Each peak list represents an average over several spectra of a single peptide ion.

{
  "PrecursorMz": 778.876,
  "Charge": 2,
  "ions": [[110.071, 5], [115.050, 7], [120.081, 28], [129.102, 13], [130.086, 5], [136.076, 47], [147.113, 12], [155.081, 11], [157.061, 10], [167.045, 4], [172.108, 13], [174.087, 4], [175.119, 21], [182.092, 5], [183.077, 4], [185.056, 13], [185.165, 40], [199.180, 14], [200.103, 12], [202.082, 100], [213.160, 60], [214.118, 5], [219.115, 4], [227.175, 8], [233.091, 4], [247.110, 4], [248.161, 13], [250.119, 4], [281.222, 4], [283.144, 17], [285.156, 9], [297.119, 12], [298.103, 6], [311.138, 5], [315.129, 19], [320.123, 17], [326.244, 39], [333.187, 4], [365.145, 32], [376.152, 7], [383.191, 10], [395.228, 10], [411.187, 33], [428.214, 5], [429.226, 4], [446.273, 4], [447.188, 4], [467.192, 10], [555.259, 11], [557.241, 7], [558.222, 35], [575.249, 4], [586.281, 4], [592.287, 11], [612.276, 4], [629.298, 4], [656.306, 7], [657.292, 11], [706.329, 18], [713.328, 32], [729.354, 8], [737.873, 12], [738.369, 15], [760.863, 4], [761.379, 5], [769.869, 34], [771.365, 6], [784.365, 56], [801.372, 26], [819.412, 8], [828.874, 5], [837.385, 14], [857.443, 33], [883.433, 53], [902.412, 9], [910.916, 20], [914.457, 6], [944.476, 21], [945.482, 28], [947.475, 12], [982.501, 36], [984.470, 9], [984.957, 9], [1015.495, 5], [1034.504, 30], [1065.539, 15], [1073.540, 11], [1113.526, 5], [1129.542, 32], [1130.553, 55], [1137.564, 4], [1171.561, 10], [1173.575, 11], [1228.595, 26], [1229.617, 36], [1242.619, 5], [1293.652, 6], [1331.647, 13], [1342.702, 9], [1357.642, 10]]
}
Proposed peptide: QADLM[Oxidation]VVAGTC[Carbamidomethyl]FTK [99%]
Mods: oxidation on M5 and carbamidomethylation on C11
Theoretical neutral mass: 1555.7375 Da
Explained intensity: 36%
Source protein: NADH-quinone oxidoreductase subunit B (nuoB, P0AFC7)
Location: 92-105
Peak identities: 147.113 [y1]; 248.161 [y2]; 395.228 [y3]; 555.259 [y4]; 656.306 [y5]; 713.328 [y6]; 784.365 [y7]; 883.433 [y8]; 982.501 [y9]; 1129.542 [y10]; 1242.619 [y11]; 1357.642 [y12]; 200.103 [b2]; 315.129 [b3]; 428.214 [b4]; 575.249 [b5]; 129.102 [y1-H2O]; 130.086 [y1-NH3]; 1065.539 [y10-CH4SO]; 1293.652 [y12-CH4SO]; 706.329 [y13-NH3(2+)]; 182.092 [b2-H2O]; 183.077 [b2-NH3]; 297.119 [b3-H2O]; 298.103 [b3-NH3]; 411.187 [b4-NH3]; 557.241 [b5-H2O]; 558.222 [b5-NH3]; 657.292 [b6-NH3]; 172.108 [a2]; 769.869 [p-H2O(2+)]; 376.152 [internal DLM[Oxidation]]; 447.188 [internal ADLM[Oxidation]]; 120.081 [immonium F]

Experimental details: The sample was sourced from Escherichia coli. Fragmentation type: HCD.